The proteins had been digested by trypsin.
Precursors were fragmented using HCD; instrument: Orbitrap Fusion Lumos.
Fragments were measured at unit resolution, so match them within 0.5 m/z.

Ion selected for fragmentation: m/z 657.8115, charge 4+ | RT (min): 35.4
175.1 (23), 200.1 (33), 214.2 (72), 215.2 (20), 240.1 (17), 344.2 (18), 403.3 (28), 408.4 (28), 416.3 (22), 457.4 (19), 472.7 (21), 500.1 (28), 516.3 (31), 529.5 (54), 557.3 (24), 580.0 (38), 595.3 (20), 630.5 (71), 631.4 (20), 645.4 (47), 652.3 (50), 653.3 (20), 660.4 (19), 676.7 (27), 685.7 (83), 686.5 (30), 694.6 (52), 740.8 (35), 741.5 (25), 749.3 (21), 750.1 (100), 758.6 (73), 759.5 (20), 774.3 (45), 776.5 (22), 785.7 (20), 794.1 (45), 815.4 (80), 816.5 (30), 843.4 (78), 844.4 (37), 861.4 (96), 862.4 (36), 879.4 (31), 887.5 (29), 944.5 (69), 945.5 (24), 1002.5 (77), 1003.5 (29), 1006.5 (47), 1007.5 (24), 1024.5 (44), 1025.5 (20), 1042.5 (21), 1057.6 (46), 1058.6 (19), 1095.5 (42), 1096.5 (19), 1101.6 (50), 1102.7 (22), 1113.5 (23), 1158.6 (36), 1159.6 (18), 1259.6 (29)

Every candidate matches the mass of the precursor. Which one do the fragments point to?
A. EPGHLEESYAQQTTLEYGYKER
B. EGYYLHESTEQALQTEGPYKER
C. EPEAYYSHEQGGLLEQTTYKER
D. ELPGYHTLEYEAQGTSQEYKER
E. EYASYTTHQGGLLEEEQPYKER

Best fit: A

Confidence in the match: firm
Assignments: 175.1 [y1], 403.3 [b4-H2O], 408.4 [y6(2+)], 472.7 [y7(2+)], 516.3 [b5-H2O], 529.5 [y8(2+)], 557.3 [b10(2+)], 580.0 [y9(2+)], 595.3 [y4], 630.5 [y10(2+)], 645.4 [b6-H2O], 652.3 [y5], 653.3 [y5+i], 694.6 [y11(2+)], 758.6 [y12(2+)], 794.1 [y13(2+)], 815.4 [y6], 816.5 [y6+i], 861.4 [b8-H2O], 862.4 [b8-H2O+i], 879.4 [b8], 944.5 [y7], 945.5 [y7+i], 1024.5 [b9-H2O], 1025.5 [b9-H2O+i], 1042.5 [b9], 1057.6 [y8], 1058.6 [y8+i], 1095.5 [b10-H2O or y18-H2O(2+)], 1113.5 [b10], 1158.6 [y9], 1159.6 [y9+i], 1259.6 [y10]